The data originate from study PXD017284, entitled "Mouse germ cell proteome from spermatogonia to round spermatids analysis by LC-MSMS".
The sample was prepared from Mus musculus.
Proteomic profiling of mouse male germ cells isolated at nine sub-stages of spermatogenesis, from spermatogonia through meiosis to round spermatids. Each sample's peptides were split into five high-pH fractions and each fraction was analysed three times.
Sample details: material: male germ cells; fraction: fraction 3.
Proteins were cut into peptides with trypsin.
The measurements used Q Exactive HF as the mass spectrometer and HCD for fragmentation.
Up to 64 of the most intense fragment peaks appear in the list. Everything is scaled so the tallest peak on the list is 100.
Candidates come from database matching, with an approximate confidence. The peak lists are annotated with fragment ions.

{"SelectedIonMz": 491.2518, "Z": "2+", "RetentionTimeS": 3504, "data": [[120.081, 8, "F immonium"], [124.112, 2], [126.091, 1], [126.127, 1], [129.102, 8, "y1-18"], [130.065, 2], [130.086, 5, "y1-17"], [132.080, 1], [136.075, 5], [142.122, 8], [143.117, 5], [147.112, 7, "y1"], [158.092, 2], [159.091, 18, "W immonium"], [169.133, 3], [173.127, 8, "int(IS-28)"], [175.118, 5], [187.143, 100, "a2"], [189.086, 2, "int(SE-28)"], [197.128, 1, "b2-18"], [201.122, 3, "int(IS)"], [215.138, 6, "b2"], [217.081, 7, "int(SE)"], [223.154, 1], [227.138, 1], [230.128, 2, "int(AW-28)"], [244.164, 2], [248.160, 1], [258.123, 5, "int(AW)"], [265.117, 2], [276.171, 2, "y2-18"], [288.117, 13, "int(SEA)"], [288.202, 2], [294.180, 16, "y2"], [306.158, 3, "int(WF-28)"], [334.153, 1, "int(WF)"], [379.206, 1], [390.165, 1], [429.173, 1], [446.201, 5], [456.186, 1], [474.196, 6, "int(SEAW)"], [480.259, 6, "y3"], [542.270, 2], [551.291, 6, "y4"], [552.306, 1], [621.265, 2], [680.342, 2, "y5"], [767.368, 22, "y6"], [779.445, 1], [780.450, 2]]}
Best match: TISEAWFK - 99%
Modified residues: none
Formula: C47H68N10O13
Precursor mass error: -7.8 ppm
Bonds covered: 6 of 7
Protein: Fanconi anemia group D2 protein homolog (Fancd2, Q80V62)
Position in protein: 357-364
Taxon: Mus musculus